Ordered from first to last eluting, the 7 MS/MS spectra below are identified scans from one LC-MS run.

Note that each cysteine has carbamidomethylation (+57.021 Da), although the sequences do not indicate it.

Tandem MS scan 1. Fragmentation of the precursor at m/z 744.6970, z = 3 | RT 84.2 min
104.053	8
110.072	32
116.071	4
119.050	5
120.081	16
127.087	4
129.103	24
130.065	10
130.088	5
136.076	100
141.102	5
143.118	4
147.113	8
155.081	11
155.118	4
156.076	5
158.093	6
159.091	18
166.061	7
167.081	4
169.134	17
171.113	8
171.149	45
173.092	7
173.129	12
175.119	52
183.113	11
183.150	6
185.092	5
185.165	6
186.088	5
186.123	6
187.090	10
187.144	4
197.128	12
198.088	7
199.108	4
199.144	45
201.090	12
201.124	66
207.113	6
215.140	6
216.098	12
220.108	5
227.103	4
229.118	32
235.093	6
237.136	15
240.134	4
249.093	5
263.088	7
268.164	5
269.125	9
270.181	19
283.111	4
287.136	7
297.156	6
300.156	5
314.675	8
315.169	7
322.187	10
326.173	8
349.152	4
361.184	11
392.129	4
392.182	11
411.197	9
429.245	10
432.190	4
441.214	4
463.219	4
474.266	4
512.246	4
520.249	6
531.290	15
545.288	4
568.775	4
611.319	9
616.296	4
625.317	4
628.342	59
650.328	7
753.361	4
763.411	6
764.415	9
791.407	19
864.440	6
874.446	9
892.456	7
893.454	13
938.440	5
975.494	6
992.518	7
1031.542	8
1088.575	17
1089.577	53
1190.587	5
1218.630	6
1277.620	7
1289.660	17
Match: DLYANTVLSGGTTM[+15.9949]YPGIADR at M+1
Reliability: 90%
Explained intensity: 42%
Labelled peaks:
175.12,y1
361.18,y3
474.27,y4
531.29,y5
628.34,y6
314.68,y6++
791.41,y7
938.44,y8
520.25,y9++
229.12,b2
392.18,b3
463.22,b4
158.09,y1-NH3
611.32,y6-NH3
874.45,y8-CH4SO
975.49,y9-CH4SO
1190.59,y12-CH4SO
1277.62,y13-CH4SO
201.12,a2
198.09,internal GGT-H2O
216.10,internal GGT
268.16,internal PGI
269.13,internal ANT-H2O
287.14,internal ANT
297.16,internal NTV-H2O
300.16,internal IAD
315.17,internal NTV
349.15,internal YAN
104.05,imm M
136.08,imm Y

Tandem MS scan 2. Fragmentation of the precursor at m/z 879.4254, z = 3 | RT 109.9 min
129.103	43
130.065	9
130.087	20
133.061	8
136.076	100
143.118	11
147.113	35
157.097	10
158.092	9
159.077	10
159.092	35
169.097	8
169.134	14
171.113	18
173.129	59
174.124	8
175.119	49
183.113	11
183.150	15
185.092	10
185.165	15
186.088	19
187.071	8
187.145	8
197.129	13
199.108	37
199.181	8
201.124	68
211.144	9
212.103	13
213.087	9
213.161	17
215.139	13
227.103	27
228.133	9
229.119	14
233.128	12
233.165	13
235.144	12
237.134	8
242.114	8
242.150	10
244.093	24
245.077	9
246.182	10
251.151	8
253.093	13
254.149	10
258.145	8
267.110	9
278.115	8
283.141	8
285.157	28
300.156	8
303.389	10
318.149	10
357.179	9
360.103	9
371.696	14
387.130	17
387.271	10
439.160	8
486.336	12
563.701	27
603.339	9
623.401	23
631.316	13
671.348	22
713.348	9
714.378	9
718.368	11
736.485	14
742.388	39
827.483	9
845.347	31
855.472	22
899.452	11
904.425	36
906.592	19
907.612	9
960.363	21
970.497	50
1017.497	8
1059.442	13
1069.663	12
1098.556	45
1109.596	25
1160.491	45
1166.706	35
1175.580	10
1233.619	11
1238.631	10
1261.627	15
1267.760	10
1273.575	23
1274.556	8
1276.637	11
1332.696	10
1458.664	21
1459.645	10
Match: RAEISNAIDQYVTGTIGEDEDLVK
Reliability: 90%
Explained intensity: 31%
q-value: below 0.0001
Protein match: Bifunctional purine biosynthesis protein ATIC (ATIC, A0ABI7ZRX7)
Protein's organism: Felis catus
Labelled peaks:
147.11,y1
246.18,y2
603.34,y5
718.37,y6
904.43,y8
1175.58,y11
1276.64,y12
671.35,b6
742.39,b7
371.70,b7++
855.47,b8
970.50,b9
1098.56,b10
1261.63,b11
631.32,b11++
129.10,y1-H2O
130.09,y1-NH3
1233.62,a11
258.15,internal VTG
300.16,internal AID
357.18,internal IDQ
360.10,internal DED
136.08,imm Y
Another precursor seems to contribute: TVVGQITVDMMYGGMR, 2+, precursor 879.42. Ions: y1 175.12, b2 201.12, y7 845.35, y9 1059.44, y10 1160.49, y11 1273.58, y13 1458.66

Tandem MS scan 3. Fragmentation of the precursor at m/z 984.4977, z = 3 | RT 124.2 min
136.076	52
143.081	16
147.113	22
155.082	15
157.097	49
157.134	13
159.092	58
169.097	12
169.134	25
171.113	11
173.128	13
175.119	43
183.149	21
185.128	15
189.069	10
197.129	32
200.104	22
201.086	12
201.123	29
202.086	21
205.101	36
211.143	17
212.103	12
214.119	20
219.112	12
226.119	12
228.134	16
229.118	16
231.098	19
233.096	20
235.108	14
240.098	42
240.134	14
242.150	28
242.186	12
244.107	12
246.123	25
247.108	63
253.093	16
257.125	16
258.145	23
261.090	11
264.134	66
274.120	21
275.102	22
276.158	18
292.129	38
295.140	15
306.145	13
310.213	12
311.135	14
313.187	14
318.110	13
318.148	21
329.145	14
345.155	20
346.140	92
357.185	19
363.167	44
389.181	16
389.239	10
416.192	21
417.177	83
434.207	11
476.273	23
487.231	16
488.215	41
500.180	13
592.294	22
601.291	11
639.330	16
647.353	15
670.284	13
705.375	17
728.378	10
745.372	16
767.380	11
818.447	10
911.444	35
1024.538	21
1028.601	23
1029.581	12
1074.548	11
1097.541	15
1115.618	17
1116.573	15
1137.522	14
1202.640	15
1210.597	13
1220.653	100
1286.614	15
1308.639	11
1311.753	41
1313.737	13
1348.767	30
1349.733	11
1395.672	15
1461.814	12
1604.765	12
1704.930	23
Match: QYAAALQAGMEIGWLKPVIGSQYSLEK
Reliability: 90%
Explained intensity: 60%
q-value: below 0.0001
Protein match: Enoyl reductase (ER) domain-containing protein (CRYZ, A0ABI7XTE9)
Protein's organism: Felis catus
Labelled peaks:
147.11,y1
276.16,y2
389.24,y3
476.27,y4
639.33,y5
767.38,y6
911.44,y8
1024.54,y9
1220.65,y11
1348.77,y12
1461.81,y13
1704.93,y15
292.13,b2
363.17,b3
434.21,b4
258.15,y2-H2O
1202.64,y11-H2O
274.12,b2-H2O
275.10,b2-NH3
345.16,b3-H2O
346.14,b3-NH3
416.19,b4-H2O
417.18,b4-NH3
487.23,b5-H2O
488.22,b5-NH3
601.29,b6-NH3
728.38,b7-H2O
1286.61,b13-H2O
264.13,a2
143.08,internal AA
157.13,internal AL-CO
169.13,internal PV-CO
171.11,internal IG
173.13,internal SL-CO
185.13,internal AL
189.07,internal GM
197.13,internal PV
200.10,internal QA
201.12,internal SL
214.12,internal AAA
233.10,internal ME-CO
235.11,internal YA
242.15,internal LQ
242.19,internal LK
244.11,internal GW
257.13,internal QAG
261.09,internal ME
306.15,internal YAA
310.21,internal PVI
313.19,internal ALQ
318.11,internal GME
136.08,imm Y
159.09,imm W

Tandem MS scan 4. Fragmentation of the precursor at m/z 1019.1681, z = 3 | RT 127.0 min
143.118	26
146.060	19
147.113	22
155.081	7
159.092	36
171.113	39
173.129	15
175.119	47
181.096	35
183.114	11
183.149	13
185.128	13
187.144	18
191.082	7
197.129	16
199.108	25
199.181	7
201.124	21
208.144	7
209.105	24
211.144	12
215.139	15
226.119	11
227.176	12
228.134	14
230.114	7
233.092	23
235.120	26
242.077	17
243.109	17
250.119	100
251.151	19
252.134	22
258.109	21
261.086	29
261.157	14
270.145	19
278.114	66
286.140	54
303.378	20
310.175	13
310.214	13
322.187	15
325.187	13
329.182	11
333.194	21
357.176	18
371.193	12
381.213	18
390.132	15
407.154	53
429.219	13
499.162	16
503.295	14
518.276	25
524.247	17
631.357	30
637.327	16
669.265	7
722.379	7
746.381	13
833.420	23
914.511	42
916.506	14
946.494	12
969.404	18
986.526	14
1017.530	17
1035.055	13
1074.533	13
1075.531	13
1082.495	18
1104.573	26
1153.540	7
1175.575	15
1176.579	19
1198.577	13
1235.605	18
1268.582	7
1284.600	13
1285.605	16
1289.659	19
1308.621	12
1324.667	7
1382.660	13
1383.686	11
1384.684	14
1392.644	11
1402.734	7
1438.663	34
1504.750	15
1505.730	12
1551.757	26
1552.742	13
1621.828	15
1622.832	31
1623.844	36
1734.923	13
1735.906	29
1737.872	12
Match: VADALTQAVAHMDDLPTAMSALSDLHAYK
Reliability: 99%
Explained intensity: 29%
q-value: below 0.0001
Labelled peaks:
147.11,y1
310.18,y2
381.21,y3
518.28,y4
631.36,y5
746.38,y6
833.42,y7
946.49,y8
1017.53,y9
1104.57,y10
1235.61,y11
1504.75,y14
171.11,b2
286.14,b3
357.18,b4
1438.66,b14
1551.76,b15
1284.60,y24-H2O++
143.12,a2
329.18,a4
252.13,internal PTA-H2O
258.11,internal ADA
270.15,internal PTA
322.19,internal LHA
371.19,internal ADAL
499.16,internal HMDD

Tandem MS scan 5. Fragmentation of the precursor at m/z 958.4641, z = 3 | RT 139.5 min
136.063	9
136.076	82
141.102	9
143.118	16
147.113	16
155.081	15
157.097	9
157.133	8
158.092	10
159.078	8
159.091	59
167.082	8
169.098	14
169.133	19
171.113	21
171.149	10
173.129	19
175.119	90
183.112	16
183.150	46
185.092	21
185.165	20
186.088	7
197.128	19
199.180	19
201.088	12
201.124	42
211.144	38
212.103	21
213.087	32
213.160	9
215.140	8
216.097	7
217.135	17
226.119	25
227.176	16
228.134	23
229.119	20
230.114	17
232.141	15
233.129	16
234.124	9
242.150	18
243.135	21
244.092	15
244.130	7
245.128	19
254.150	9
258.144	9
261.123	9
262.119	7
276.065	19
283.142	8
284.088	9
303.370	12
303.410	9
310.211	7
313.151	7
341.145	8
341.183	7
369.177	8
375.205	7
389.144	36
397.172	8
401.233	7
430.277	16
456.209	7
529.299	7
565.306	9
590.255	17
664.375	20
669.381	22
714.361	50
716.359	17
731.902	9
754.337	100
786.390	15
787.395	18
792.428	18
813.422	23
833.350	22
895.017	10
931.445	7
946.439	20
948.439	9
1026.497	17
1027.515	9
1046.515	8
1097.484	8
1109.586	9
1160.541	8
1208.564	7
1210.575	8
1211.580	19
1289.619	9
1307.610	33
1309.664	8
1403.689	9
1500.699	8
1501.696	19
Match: HGGLSLVQTTDFFYPLVEDPYMMGR
Reliability: 90%
Explained intensity: 27%
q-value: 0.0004
Protein match: selenide, water dikinase (SEPHS2, A0ABI8A8V6)
Protein's organism: Felis catus
Labelled peaks:
175.12,y1
232.14,y2
754.34,y6
1097.48,y9
1210.58,y10
1307.61,y11
1211.58,y20++
565.31,b6
664.38,b7
792.43,b8
1403.69,b13
158.09,y1-NH3
1289.62,y11-H2O
228.13,internal GGL
258.14,internal GLS
310.21,internal PLV
136.08,imm Y

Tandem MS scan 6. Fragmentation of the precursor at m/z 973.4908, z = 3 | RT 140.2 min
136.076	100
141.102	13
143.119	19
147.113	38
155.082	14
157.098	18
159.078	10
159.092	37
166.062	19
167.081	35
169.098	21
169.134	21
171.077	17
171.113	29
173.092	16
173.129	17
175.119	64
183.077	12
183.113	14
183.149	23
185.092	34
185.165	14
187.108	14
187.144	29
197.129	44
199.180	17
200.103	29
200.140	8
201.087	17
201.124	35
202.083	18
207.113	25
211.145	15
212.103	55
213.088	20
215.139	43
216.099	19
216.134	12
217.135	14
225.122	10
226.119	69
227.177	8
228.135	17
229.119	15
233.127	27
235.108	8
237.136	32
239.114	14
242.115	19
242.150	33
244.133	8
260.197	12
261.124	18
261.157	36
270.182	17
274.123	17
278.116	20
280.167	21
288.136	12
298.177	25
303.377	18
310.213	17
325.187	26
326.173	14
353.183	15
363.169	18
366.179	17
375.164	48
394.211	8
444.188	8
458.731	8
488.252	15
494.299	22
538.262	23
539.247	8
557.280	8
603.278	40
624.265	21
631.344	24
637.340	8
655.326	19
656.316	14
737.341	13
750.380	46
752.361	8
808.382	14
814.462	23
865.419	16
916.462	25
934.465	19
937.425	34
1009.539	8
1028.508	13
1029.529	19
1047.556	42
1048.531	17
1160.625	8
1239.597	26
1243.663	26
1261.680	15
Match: KSQTTGFPSLITIFSAPNYLDVYNNK
Reliability: 99%
Explained intensity: 28%
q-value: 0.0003
Labelled peaks:
147.11,y1
261.16,y2
538.26,y4
637.34,y5
752.36,y6
1028.51,y8
1239.60,y10
216.13,b2
750.38,b7
934.47,b9
1047.56,b10
1160.63,b11
1261.68,b12
631.34,b12++
244.13,y2-NH3
261.12,y4-NH3++
916.46,b9-H2O
458.73,b9-H2O++
1029.53,b10-H2O
1243.66,b12-H2O
280.17,internal PSL-H2O
298.18,internal PSL
488.25,internal PNYL
603.28,internal PNYLD
136.08,imm Y

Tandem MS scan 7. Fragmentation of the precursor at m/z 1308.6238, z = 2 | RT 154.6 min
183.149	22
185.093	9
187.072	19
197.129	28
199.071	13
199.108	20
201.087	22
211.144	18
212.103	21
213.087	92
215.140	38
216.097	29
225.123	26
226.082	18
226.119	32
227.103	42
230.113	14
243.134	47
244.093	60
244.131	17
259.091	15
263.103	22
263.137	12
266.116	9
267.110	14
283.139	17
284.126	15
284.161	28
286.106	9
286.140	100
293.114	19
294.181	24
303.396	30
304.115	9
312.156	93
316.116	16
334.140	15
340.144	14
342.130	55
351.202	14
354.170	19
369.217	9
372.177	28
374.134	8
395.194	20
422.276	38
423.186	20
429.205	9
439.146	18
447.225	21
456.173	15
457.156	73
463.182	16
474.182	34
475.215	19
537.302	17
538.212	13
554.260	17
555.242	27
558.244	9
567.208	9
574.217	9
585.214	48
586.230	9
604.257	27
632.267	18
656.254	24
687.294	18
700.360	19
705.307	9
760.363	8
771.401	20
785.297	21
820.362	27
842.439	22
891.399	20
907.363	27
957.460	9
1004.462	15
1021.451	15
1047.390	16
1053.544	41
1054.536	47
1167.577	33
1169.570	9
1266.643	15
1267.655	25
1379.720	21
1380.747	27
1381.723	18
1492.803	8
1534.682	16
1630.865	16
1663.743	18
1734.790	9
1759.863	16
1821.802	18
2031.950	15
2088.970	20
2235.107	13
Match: GVEIEGPLSAETNWEIAHMISGFE
Reliability: 90%
Explained intensity: 11%
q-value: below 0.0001
Protein match: Proteasome subunit beta (PSMB4, A0ABI7Z798)
Protein's organism: Felis catus
Labelled peaks:
820.36,y7
891.40,y8
1534.68,y13
1663.74,y14
1734.79,y15
1821.80,y16
2031.95,y18
2088.97,y19
286.14,b3
334.14,y3-H2O

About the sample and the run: The analysed material came from Felis catus. The sample: material: brain tissue; health: healthy. Digestion protease: trypsin. The fragmentation method was HCD, and the measurements were made on Q Exactive HF.